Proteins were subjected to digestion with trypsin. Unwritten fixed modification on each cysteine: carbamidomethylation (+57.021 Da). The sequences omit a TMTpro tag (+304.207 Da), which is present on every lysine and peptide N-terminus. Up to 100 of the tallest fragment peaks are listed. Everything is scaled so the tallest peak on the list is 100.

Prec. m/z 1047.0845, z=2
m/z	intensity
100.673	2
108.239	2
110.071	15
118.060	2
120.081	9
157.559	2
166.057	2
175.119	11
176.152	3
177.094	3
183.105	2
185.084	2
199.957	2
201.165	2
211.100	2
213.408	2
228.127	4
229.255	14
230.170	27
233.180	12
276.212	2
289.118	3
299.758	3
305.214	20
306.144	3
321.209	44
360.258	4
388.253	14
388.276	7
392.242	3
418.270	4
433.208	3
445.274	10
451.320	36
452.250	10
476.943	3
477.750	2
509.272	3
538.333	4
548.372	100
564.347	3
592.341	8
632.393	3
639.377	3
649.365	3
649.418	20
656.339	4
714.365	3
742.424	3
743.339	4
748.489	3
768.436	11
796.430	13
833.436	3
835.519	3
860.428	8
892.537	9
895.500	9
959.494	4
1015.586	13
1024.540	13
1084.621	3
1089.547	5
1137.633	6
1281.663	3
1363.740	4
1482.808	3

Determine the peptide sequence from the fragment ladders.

The precursor at m/z 1047.0845, charge 2+, has a neutral mass of 2092.154 Da.

The y-ion series, read from the C-terminus, with a start of 19.018 (water plus a proton):
y1 451.320: +432.302 = K(+304.21)
y2 548.372: +97.052 = P
y3 649.418: +101.046 = T
y4 748.489: +99.071 = V
y5 835.519: +87.030 = S
y6 892.537: +57.018 = G
The last y ion falls 1200.62 short of MH+, which corresponds to unidentified residues

In the b series, reading runs from the N-terminus and begins at a proton (1.007):
b1 452.250: +451.243 = M(+15.99) with the terminal +304.21
b2 509.272: +57.022 = G
b3 656.339: +147.067 = F
b5 860.428: +204.089 = a gap (could be F + G, in either order)
b6 959.494: +99.066 = V

Joining the ladders at b 959.494 and y 892.537: 242.14 = a gap (could be E + L/I, in either order)

What the steps support is M(+15.99)GF(204.089 Da)V(242.14 Da)GSVTPK; they leave the rest open.

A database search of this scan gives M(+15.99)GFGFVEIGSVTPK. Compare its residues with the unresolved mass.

Gap 204.089 -> GF (204.090)
Gap 242.14 -> EI (242.127)
Whole peptide: calculated 2092.152 Da, measured 2092.154.

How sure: 0.99
Fragment assignments: y2 = 548.372, y1 = 451.320, whole tag = 305.214, y3 = 649.418, b5-CH4SO = 796.430, b7-CH4SO = 1024.540, b2-CH4SO = 445.274, b1 = 452.250, b6-CH4SO = 895.500, y6 = 892.537, immonium F = 120.081, b5 = 860.428, b3-CH4SO = 592.341, b8-CH4SO = 1137.633, b3 = 656.339, b6 = 959.494, y4 = 748.489, y5 = 835.519, b4-CH4SO = 649.365, GFVE internal = 433.208, y3-NH3 = 632.393, b2 = 509.272